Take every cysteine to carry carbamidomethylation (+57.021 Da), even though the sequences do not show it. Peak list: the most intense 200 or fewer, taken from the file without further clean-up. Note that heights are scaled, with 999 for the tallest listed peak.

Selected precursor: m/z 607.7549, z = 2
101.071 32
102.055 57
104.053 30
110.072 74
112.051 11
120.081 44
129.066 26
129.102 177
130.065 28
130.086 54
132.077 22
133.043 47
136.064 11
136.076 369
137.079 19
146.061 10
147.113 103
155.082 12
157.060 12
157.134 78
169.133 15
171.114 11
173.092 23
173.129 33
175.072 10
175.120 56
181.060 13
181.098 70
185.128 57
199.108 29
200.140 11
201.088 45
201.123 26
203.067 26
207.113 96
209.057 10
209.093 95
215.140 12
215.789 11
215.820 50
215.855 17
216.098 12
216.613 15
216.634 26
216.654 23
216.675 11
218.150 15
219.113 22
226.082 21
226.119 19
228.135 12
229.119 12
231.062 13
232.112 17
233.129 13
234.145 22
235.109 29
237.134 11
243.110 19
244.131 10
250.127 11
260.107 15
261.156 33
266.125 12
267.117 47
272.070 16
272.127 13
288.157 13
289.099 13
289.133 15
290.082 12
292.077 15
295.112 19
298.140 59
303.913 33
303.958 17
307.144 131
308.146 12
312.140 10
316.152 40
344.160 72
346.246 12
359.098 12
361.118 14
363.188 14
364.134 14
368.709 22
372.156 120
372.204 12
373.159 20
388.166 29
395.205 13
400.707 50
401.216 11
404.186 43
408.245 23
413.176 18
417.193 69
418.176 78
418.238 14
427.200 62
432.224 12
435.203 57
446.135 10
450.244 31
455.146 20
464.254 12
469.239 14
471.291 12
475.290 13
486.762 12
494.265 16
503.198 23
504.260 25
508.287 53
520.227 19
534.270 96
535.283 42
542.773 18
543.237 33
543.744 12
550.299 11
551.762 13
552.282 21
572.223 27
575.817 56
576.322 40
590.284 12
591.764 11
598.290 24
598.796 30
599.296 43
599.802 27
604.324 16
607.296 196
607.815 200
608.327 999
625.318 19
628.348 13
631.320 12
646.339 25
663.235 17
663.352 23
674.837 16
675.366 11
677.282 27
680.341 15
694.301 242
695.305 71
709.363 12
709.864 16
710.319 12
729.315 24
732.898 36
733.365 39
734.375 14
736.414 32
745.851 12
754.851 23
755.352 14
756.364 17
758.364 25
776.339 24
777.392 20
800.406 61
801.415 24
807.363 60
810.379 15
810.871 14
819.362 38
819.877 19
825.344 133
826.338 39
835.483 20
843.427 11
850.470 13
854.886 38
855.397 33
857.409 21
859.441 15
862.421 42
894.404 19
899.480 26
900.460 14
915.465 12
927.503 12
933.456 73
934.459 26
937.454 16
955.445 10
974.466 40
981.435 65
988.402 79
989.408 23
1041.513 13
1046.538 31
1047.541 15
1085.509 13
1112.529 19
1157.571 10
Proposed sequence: EPYMCVQCK
P(correct): 99%
Modifications: only the fixed ones; Elemental formula: C50H79N13O16S3; Mass error: +1.9 ppm; Matched intensity: 30%; Bonds covered: 8 of 8; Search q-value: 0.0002; Taxon: Mus musculus
Annotated peaks:
| m/z | ion |
|---|---|
| 147.11 | y(1) |
| 307.14 | y(2) |
| 435.20 | y(3) |
| 534.27 | y(4) |
| 694.30 | y(5) |
| 825.34 | y(6) |
| 413.18 | y(6) 2+ |
| 988.40 | y(7) |
| 543.24 | y(8) 2+ |
| 129.10 | y(1)-H2O |
| 130.09 | y(1)-NH3 |
| 289.13 | y(2)-H2O |
| 417.19 | y(3)-H2O |
| 418.18 | y(3)-NH3 |
| 677.28 | y(5)-NH3 |
| 209.09 | b(2)-H2O |
| 372.16 | b(3)-H2O |
| 503.20 | b(4)-H2O |
| 663.24 | b(5)-H2O |
| 102.06 | a(1) |
| 199.11 | a(2) |
| 388.17 | int. CVQ |
| 455.15 | int. YMC |
| 101.07 | imm(Q) |
| 104.05 | imm(M) |
| 133.04 | imm(C(cam)) |
| 136.08 | imm(Y) |
| 137.08 | imm(Y) 13C |
| 308.15 | y(2) 13C |
| 373.16 | b(3)-H2O 13C |
| 543.74 | y(8) 2+ 13C |
| 695.31 | y(5) 13C |
| 989.41 | y(7) 13C |

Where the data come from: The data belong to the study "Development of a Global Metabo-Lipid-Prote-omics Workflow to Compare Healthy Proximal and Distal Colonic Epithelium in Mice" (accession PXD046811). Taxonomy: Mus musculus. Experimental condition: genotype: wild type; health: healthy. The protein sample was treated with trypsin for digestion. The spectra come from Q Exactive HF-X, and fragmentation was by HCD.